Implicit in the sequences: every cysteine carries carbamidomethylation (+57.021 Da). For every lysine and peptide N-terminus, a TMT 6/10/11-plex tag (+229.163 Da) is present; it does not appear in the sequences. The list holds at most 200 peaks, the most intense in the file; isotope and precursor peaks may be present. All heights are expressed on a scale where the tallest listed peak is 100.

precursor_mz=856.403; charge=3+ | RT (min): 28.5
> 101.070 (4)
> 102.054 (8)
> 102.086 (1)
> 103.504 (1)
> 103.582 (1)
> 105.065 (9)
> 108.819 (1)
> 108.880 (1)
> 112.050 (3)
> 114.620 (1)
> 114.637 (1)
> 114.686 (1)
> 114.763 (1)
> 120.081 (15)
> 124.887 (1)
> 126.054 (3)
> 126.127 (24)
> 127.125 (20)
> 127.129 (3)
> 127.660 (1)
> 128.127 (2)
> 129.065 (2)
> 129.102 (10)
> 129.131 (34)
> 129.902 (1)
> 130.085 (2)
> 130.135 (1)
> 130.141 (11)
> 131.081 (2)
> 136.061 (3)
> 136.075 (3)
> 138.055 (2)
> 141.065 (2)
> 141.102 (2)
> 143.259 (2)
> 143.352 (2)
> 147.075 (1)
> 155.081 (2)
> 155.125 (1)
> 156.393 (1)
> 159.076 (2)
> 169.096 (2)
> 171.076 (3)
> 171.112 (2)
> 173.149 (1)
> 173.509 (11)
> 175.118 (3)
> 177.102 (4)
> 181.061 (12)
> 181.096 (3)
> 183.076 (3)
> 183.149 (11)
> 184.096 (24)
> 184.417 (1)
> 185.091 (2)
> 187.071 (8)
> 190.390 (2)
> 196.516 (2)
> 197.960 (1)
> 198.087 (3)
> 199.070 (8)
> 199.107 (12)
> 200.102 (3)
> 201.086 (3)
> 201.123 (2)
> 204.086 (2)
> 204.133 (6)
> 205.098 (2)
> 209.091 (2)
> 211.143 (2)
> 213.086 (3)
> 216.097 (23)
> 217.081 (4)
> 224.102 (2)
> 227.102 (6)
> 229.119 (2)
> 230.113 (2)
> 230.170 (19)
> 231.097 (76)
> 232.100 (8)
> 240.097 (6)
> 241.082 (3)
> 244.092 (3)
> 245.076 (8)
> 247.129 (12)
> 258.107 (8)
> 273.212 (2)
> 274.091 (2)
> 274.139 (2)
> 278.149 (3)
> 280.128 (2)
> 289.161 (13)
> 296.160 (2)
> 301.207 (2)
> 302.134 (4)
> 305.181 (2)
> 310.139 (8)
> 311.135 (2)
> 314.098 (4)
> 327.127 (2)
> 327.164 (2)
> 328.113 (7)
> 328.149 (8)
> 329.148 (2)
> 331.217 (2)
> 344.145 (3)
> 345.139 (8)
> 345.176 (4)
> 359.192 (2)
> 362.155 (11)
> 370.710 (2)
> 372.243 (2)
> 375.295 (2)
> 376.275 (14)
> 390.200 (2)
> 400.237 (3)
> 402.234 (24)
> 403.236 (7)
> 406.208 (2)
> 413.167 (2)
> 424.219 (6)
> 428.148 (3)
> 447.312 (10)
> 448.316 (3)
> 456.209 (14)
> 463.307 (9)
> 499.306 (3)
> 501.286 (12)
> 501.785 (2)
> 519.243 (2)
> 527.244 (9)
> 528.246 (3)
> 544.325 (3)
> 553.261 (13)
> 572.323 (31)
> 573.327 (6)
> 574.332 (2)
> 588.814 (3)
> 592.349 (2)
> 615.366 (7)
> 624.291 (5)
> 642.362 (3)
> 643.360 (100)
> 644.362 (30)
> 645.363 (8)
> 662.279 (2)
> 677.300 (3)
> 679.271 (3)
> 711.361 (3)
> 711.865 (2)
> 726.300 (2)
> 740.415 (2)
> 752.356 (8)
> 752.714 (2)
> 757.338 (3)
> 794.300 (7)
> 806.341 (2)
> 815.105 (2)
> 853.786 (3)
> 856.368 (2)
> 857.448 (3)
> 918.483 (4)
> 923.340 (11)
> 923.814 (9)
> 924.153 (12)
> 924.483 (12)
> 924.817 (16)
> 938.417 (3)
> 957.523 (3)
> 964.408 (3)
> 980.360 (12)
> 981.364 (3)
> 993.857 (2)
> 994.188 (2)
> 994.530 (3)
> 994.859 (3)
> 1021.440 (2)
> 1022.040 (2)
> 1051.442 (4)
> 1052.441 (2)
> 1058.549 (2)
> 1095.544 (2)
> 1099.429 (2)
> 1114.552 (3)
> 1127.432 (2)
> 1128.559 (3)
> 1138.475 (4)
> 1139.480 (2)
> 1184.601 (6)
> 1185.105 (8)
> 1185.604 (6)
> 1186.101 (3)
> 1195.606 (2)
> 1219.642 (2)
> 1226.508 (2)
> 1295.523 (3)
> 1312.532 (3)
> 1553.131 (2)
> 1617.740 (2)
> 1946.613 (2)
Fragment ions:
| m/z | ion |
|---|---|
| 101.070 | immonium Q |
| 102.054 | immonium E |
| 126.127 | reporter |
| 127.125 | reporter |
| 127.129 | reporter |
| 128.127 | reporter |
| 129.131 | reporter |
| 130.135 | reporter |
| 130.141 | reporter |
| 213.086 | y2-H2O |
| 230.170 | cleaved tag |
| 231.097 | y2 |
| 232.100 | y2 iso1 |
| 273.212 | a1 |
| 278.149 | internal PPT-H2O |
| 296.160 | internal PPT |
| 301.207 | b1 |
| 302.134 | y3 |
| 310.139 | internal TEP-H2O |
| 311.135 | internal QEA-H2O |
| 327.164 | internal PTQ |
| 328.149 | internal TEP |
| 329.148 | internal QEA |
| 372.243 | b2 |
| 413.167 | y4-NH3 |
| 424.219 | internal PPTQ |
| 456.209 | internal PTQE |
| 501.286 | b3 |
| 527.244 | internal PTQEA |
| 528.246 | internal PTQEA iso1 |
| 544.325 | a4 |
| 553.261 | internal PPTQE |
| 572.323 | b4 |
| 573.327 | b4 iso1 |
| 574.332 | b4 iso2 |
| 615.366 | a5 |
| 643.360 | b5 |
| 644.362 | b5 iso1 |
| 645.363 | b5 iso2 |
| 740.415 | b6 |
| 757.338 | y7 |
| 1195.606 | b10 |
Peptide candidates:
- AAEAAPPTQEAQGETEPTEQAPD (90%)
Modifications: only the fixed ones
Cleavages seen: 10 of 22
Protein: Cell cycle and apoptosis regulator protein 2 (CCAR2, Q8N163)
Protein's organism: Homo sapiens
Cleavage: one end was not made by the enzyme
Order not fixed by the main ion series: P7-E10, A11-E16, P17-Q20, P22-D23

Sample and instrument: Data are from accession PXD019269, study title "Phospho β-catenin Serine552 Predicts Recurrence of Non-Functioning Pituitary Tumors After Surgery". The sample was obtained from Homo sapiens. Experimental condition: material: pituitary tumour tissue; clinical group: non-functioning pituitary tumour; extract: TiO2 phosphopeptide enrichment; tmt channels: non-invasive/non-recurrent (126), invasive (127, 129), recurrent (130); fraction: bRPLC fraction 12. Peptides were produced with trypsin as the protease. Instrument: LTQ Orbitrap, HCD.